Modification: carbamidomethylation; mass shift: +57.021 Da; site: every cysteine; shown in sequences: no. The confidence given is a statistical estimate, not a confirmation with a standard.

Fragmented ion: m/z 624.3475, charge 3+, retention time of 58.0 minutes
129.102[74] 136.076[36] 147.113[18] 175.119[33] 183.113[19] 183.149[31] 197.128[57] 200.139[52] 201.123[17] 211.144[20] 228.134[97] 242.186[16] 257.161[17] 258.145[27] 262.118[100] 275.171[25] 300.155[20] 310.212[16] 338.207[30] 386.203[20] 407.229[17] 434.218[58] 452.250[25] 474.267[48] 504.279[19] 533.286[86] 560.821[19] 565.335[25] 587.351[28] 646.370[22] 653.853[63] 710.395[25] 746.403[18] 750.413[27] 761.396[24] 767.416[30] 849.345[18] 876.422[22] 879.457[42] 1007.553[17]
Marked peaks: {"y1-18": 129.10, "immonium Y": 136.08, "y1": 147.11, "a2": 197.13, "internal IN-28": 200.14, "internal IN": 228.13, "internal LK": 242.19, "y2-18": 257.16, "y2-17": 258.15, "y2": 275.17, "internal IGE": 300.16, "a3": 310.21, "b3": 338.21, "y3-17": 386.20, "b4": 452.25, "y4": 474.27, "y8^2+": 504.28, "y9^2+": 560.82, "b5": 565.34, "y5": 587.35, "y11^2+": 653.85, "y12^2+": 710.40, "y6": 750.41, "y13^2+": 767.42, "y7": 879.46, "y8": 1007.55}
Likeliest peptide: [-17.0265]-QIINIGELKEYLAQQK - very high, 99%
PTMs: cyclisation to pyroglutamate on the N-terminus
Molecular formula: C85H139N21O26
Calculated mass: 1870.0200 Da
Precursor error: +0.4 ppm
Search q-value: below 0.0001
Likely interfering peptide: FNIPITCFDDIVMQR [z=3] - y1 175.12, b2 262.12, y3 434.22, y4 533.29, y5 646.37, y6 761.40, y7 876.42

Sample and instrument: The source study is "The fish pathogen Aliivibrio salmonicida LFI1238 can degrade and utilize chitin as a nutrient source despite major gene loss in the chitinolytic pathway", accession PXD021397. The analysed material came from Aliivibrio salmonicida LFI1238. Sample details: strain: LFI1238; medium: minimal medium with 1% beta-chitin as sole carbon source; time: mid-exponential phase. Protein cleavage by trypsin. The spectra come from Q Exactive, and fragmentation was by HCD.